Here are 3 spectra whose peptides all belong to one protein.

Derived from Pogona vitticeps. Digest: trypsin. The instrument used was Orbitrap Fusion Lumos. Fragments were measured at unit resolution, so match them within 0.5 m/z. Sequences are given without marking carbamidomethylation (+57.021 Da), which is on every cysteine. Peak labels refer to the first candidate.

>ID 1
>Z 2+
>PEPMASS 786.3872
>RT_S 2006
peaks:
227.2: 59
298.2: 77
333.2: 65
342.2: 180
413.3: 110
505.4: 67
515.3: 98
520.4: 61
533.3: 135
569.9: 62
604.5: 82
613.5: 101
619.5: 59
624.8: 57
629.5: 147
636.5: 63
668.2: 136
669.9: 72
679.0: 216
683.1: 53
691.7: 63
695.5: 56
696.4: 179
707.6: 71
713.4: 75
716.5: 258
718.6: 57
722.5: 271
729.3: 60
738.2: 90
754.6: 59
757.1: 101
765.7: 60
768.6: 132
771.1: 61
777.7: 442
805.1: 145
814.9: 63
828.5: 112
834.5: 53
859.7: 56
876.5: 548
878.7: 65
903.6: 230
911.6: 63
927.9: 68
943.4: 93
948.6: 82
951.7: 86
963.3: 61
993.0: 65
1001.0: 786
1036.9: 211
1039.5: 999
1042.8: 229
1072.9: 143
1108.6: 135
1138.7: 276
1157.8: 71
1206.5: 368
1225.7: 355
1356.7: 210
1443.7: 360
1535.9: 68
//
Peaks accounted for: 333.2: y3 +ASR, 629.5: y6 +PAK, 716.5: y7 +S, 876.5: y8 +C, 1039.5: y9 +Y, 520.4: y9++, 1138.7: y10 +V, 569.9: y10++, 1225.7: y11 +S, 613.5: y11++, 1356.7: y12 +M, 679.0: y12++, 1443.7: y13 +S, 722.5: y13++, 533.3: b5, 696.4: b6 +Y, 943.4: b8 +CS, 604.5: y11-H2O++, 669.9: y12-H2O++, 713.4: y13-H2O++, 505.4: a5, 828.5: a7, 515.3: b5-H2O or y5-NH3, 777.7: precursor-H2O++
Interpretation: KSMSVYCSPAKASR (confident)

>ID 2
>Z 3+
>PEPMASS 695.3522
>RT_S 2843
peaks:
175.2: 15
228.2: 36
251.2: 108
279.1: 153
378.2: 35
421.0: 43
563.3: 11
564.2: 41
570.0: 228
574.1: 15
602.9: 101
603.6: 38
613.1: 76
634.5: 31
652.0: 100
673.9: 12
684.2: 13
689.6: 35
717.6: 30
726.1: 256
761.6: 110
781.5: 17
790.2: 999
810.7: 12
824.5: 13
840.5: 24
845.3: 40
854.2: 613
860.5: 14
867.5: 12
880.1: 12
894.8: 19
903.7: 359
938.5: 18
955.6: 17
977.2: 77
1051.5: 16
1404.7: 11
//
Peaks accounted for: 175.2: y1 +R, 840.5: y6, 421.0: y6++, 613.1: y10++, 726.1: y12++ +PE, 761.6: y13++ +A, 790.2: y14++ +G, 854.2: y15++ +K, 570.0: y15+++, 903.7: y16++ +V, 602.9: y16+++, 977.2: y17++ +F, 652.0: y17+++, 279.1: b2 +MF, 378.2: b3 +V, 563.3: b5 +KG, 634.5: b6 +A, 251.2: a2, 689.6: precursor-H2O+++
Interpretation: MFVKGAPEGVIDRCSYVR (confident)

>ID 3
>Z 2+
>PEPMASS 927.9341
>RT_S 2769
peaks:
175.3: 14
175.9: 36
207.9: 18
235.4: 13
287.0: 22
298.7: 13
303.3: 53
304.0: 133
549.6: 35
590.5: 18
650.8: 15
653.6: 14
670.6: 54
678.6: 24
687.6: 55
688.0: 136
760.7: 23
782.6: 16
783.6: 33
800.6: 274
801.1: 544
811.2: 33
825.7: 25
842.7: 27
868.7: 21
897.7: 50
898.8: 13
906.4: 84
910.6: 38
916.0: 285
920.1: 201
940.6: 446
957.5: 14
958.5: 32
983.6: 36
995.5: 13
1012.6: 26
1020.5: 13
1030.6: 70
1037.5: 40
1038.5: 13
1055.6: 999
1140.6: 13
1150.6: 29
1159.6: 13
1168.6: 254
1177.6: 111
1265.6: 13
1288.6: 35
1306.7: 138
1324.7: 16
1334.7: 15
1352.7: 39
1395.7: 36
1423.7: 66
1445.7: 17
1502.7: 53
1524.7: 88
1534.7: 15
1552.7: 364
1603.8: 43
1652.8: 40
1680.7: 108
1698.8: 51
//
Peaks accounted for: 175.3: y1 +R, 303.3: y2 +Q, 590.5: y5 +SAE, 687.6: y6 +P, 800.6: y7 +L, 1030.6: y9 +DD, 1177.6: y10 +F, 1306.7: y11 +E, 760.7: y13++ +GR, 811.2: y14++ +T, 678.6: b6, 940.6: b8 +FD, 1055.6: b9 +D, 1168.6: b10 +L, 1265.6: b11 +P, 1352.7: b12 +S, 1423.7: b13 +A, 1552.7: b14 +E, 1680.7: b15 +Q, 783.6: y7-NH3, 1012.6: y9-H2O, 1159.6: y10-H2O, 1288.6: y11-H2O, 1502.7: y13-NH3, 1603.8: y14-NH3, 1037.5: b9-H2O, 1150.6: b10-H2O, 1334.7: b12-H2O, 1534.7: b14-H2O, 1395.7: a13, 1524.7: a14, 1652.8: a15
Interpretation: AYTGREFDDLPSAEQR (confident)

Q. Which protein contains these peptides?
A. Calcium-transporting ATPase (ATP2A1, A0ABM5GSL3).

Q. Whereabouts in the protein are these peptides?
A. KSMSVYCSPAKASR (492-505), MFVKGAPEGVIDRCSYVR (512-529), AYTGREFDDLPSAEQR (652-667).

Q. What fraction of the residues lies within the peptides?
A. 48 of 1002 residues (5%).